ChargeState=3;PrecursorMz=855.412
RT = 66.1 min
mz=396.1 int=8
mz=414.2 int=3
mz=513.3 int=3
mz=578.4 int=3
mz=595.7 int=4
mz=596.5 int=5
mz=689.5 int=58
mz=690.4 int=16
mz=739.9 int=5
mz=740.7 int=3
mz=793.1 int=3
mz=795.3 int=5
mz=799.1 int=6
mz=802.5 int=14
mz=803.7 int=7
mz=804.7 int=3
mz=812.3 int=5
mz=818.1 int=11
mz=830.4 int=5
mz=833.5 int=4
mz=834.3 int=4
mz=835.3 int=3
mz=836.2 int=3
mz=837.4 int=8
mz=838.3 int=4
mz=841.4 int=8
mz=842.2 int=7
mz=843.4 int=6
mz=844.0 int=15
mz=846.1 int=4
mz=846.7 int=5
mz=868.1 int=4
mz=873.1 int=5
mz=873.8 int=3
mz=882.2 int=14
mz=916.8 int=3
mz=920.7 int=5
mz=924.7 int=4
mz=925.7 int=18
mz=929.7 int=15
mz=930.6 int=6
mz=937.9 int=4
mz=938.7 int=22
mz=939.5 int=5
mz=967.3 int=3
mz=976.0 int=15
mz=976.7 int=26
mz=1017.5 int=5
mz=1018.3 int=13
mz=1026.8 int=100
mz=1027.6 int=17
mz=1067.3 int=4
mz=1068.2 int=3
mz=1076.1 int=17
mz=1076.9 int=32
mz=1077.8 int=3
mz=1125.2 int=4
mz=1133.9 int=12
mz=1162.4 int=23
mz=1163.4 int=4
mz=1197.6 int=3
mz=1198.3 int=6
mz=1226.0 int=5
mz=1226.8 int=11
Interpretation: IGAGDVTTDQQHTM(diox)FQLPFGAAAR
Match confidence: highly likely, 85%
Not ruled out: none close
Molecular formula: C110H170N32O37S | Explained intensity: 54% | Species: Bacteroides thetaiotaomicron | Precursor neutral mass: 2563.214 Da | Residues whose order the peaks leave open: H12-Q16, P18-R24
Peaks accounted for: {"414.2": "b5", "513.3": "b6", "689.5": "y7", "690.4": "y7 iso1", "739.9": "y13(2+)", "802.5": "y8", "803.7": "y8 iso1", "818.1": "b15(2+) or y23(3+)", "830.4": "b9", "868.1": "y15(2+)", "882.2": "b16(2+)", "925.7": "y16(2+)", "938.7": "b17(2+)", "976.0": "y17(2+)", "1026.8": "y18(2+)", "1076.1": "y19(2+)", "1133.9": "y20(2+)", "1162.4": "y21(2+)", "1197.6": "y22(2+)", "1226.0": "y23(2+)"}

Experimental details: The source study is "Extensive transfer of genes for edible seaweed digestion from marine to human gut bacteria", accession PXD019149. Sample source (organism): Bacteroides thetaiotaomicron. Proteolysis was carried out with trypsin. Mass spectrometer LTQ Orbitrap Classic, fragmentation CID. MS2 resolution: low (0.5 m/z tolerance).